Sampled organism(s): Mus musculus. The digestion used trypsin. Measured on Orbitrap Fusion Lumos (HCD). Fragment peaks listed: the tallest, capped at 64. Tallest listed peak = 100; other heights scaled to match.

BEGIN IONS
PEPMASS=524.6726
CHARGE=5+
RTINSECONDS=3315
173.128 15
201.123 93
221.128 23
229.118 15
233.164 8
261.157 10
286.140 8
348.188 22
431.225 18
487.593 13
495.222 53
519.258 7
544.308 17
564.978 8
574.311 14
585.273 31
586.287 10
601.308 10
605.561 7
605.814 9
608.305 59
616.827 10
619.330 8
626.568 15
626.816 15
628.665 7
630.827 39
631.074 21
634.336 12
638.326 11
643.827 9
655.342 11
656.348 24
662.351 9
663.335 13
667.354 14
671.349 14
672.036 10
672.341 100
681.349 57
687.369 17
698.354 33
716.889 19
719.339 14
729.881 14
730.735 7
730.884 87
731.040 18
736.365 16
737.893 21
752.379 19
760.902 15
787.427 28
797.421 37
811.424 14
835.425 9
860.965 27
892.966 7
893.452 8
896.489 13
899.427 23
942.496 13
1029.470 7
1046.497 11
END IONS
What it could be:
- VTFQLKAERSYHIFYQIM[Oxidation]SNK, very strong
PTMs: oxidation on M18 | Elemental formula: C120H183N31O33S | Theoretical neutral mass: 2618.3315 Da | Error: -1.9 ppm | Backbone bonds with an ion: 10 of 20 | Residues whose order the peaks leave open: V1-T2, Q4-Y11, M18-S19, N20-K21
Peak annotations: 201.123 (b2), 730.884 (b12++), 608.305 (y5), 495.222 (y4), 787.427 (b13++), 860.965 (b14++), 899.427 (y7), 348.188 (b3), 431.225 (y4-CH4SO), 544.308 (y5-CH4SO), 736.365 (y6), 173.128 (a2), 671.349 (b16+++), 719.339 (y6-NH3), 574.311 (b14+++), 487.593 (b12+++), 942.496 (b15++), 1046.497 (y8), 261.157 (y2), 835.425 (y7-CH4SO), 662.351 (b11++), 628.665 (b15+++), 1029.470 (y8-NH3)